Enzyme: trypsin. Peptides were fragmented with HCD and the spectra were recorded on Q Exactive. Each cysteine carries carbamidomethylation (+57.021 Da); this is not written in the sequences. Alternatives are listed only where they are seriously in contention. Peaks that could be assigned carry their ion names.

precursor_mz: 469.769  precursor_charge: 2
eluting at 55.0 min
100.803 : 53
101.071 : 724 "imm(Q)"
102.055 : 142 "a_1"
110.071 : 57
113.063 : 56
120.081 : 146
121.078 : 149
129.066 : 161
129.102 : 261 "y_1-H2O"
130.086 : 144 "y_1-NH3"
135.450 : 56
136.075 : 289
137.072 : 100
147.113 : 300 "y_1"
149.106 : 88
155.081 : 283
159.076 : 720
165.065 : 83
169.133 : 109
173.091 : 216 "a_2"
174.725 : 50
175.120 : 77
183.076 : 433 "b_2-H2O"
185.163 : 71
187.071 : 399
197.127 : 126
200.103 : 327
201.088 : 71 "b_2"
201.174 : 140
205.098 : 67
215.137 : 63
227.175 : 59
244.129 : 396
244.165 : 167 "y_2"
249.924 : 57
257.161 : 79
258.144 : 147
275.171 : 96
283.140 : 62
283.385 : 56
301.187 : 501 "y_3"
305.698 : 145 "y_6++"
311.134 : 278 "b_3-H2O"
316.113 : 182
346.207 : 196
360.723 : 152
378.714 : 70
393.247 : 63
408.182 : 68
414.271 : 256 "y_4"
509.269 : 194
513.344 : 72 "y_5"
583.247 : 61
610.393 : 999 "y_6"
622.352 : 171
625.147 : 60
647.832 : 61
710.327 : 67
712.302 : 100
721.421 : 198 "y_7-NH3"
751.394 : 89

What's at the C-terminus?
K (lysine).

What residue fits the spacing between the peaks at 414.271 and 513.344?
It works out to 99.073, which fits valine (V) (residue mass 99.068).

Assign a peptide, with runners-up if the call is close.
EAQPVIGPK (confidence 0.99)

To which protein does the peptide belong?
Uncharacterized protein (LOC112277048, A0A2K1IHL7), residues 64 to 72 (other genes whose proteins hold it: 1).

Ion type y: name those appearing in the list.
y1, y2, y3, y4, y5 and y6.

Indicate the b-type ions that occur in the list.
b2.